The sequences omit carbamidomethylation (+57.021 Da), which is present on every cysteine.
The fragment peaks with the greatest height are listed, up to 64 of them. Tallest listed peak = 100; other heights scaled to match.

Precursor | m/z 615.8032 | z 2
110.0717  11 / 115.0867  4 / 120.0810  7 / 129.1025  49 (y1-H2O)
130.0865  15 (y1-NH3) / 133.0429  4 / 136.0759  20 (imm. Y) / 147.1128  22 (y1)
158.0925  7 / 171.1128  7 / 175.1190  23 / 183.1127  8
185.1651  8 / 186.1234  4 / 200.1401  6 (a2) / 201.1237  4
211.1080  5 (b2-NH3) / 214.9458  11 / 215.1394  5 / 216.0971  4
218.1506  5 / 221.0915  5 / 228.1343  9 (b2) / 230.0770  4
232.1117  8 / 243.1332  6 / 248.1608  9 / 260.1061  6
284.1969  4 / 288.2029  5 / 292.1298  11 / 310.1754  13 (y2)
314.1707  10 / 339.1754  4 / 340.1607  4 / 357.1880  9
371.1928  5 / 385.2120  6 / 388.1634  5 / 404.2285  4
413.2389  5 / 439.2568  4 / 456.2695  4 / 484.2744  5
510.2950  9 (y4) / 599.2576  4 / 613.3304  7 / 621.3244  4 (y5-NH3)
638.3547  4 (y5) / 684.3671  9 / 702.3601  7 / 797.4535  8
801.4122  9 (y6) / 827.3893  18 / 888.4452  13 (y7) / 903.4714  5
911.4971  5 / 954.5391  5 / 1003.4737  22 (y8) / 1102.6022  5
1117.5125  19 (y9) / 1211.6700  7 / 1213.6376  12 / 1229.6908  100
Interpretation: INDSYQSIYK - secure
Chemical formula: C55H83N13O19
Precursor error: -0.8 ppm
Intensity explained: 34%
Protein: GrpE protein homolog (LOC100822460, I1IBH9)
Protein's organism: Brachypodium distachyon

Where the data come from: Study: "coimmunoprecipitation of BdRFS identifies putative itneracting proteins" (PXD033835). The analysed material came from Brachypodium distachyon. Experimental condition: material: leaf; health: healthy; extract: co-immunoprecipitation eluate, in-gel trypsin digest. For digestion, trypsin was used. The spectra were recorded on Q Exactive HF. These are deconvoluted peaks, so an ion of higher charge, the precursor included, can appear at its 1+ m/z.